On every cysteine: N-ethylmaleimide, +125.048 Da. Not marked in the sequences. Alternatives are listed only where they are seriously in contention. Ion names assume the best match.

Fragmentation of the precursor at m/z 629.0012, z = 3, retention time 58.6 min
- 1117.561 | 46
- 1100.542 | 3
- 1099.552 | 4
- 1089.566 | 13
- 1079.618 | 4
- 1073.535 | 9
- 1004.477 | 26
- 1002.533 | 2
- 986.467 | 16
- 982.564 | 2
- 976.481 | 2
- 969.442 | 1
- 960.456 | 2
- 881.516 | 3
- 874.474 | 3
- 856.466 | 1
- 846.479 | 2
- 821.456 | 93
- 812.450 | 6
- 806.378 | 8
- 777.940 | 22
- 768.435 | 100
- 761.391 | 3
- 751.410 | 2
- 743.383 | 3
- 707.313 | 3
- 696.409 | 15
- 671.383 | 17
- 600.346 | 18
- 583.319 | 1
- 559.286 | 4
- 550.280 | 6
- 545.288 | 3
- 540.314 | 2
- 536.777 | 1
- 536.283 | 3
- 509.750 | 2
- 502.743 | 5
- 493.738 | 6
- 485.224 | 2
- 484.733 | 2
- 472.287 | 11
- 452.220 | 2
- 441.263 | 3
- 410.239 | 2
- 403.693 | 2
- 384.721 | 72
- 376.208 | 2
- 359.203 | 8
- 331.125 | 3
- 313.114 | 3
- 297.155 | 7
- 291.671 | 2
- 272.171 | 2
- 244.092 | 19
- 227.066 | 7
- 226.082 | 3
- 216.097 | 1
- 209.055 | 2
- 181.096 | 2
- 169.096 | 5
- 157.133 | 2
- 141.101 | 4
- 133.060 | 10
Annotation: y7 (768.435), y15^2+ (821.456), y7^2+ (384.721), b10 (1117.561), b9 (1004.477), y14^2+ (777.940), b2 (244.092), y5 (600.346), y6 (671.383), b9-H2O (986.467), y13^2+ (696.409), a10 (1089.566), y4 (472.287), y3 (359.203), b7 (806.378), int(PAQ) (297.155), b2-NH3 (227.066), y15-H2O^2+ (812.450), b10-H2O^2+ (550.280), b9-H2O^2+ (493.738), int(PA) (169.096), b9^2+ (502.743), b10^2+ (559.286), y10 (1079.618), b10-H2O (1099.552), int(PA-CO) (141.101), b3 (331.125), b3-H2O (313.114), b2-H2O (226.082), y8^2+ (441.263), y8 (881.516), b6 (707.313), b10-NH3 (1100.542), y7-NH3^2+ (376.208), y9 (982.564), y2 (272.171), y5-H2O^2+ (291.671), y10^2+ (540.314), a9 (976.481), b8^2+ (452.220), int(IPAQ) (410.239), y7-NH3 (751.410), b7^2+ (403.693), y5-NH3 (583.319), a2 (216.097)
Call: DQSYGRVPTIPAQLSPR
ID confidence: almost certain
Also possible: none in contention
Theoretical neutral mass: 1883.9854 Da | Intensity explained: 91% | Backbone bonds with an ion: 13 of 16 | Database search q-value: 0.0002 | Precursor neutral mass: 1883.982 Da | Order not fixed by the main ion series: D1-Q2, G5-R6, P16-R17

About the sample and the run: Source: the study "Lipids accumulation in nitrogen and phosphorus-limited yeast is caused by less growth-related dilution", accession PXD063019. The study's record names Yarrowia lipolytica and Rhodotorula toruloides. Sample details: strain: IFO0880; material: cells; method: label-free data-dependent acquisition, Orbitrap Fusion Lumos. The peptides result from digestion with trypsin. Tandem mass spectra were obtained by HCD.